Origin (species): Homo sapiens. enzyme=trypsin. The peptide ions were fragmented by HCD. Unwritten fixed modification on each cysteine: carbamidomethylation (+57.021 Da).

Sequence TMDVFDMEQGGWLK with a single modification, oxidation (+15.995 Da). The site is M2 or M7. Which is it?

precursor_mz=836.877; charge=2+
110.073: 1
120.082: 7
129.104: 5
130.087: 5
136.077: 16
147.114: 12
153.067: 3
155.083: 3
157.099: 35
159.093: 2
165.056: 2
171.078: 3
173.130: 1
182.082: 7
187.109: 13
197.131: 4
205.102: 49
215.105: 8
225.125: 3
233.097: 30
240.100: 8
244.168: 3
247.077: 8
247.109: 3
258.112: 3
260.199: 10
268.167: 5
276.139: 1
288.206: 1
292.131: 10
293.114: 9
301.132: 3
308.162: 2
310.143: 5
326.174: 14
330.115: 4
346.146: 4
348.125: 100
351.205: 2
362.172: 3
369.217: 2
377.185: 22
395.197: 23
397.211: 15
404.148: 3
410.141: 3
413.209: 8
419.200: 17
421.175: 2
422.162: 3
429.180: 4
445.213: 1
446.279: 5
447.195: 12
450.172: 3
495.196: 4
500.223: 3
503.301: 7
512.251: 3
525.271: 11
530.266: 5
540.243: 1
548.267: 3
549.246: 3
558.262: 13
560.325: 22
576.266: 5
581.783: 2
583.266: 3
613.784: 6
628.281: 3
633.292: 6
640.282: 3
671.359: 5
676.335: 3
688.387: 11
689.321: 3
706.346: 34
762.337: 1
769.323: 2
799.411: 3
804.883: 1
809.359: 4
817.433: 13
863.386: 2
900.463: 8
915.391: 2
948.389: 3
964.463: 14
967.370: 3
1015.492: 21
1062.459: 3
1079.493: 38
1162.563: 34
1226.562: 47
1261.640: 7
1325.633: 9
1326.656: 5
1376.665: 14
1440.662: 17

M7 fits b3 at 348.125, y9 at 1079.493 and y10 at 1226.562; the alternative, M2, fails to. The modification resides on M7; written in full, TMDVFDM(+15.99)EQGGWLK.

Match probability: 99%
Peak annotations: 348.13 -> b3; 205.10 -> a2; 1226.56 -> y10; 1079.49 -> y9; 1162.56 -> y10-CH4SO; 233.10 -> b2; 560.33 -> y5; 1015.49 -> y9-CH4SO; 419.20 -> a4; 1440.66 -> y12; 964.46 -> y8; 1376.67 -> y12-CH4SO; 817.43 -> y7; 187.11 -> internal DV-CO; 147.11 -> y1; 447.20 -> b4; 688.39 -> y6; 260.20 -> y2; 1325.63 -> y11; 900.46 -> y8-CH4SO; 215.11 -> internal DV; 240.10 -> internal EQ-H2O; 247.08 -> internal MD; 120.08 -> Imm-F; 503.30 -> y4; 1261.64 -> y11-CH4SO; 613.78 -> y10++; 446.28 -> y3; 129.10 -> y1-H2O; 130.09 -> y1-NH3; 671.36 -> y6-NH3; 429.18 -> b4-H2O; 330.12 -> b3-H2O; 346.15 -> internal MDV; 301.13 -> internal GGW; 1062.46 -> y9-NH3; 410.14 -> internal FDM(+15.99); 362.17 -> internal DVF; 258.11 -> internal EQ; 799.41 -> y7-H2O; 967.37 -> b8-H2O; 581.78 -> y10-CH4SO++; 159.09 -> Imm-W; 804.88 -> prec-CH4SO++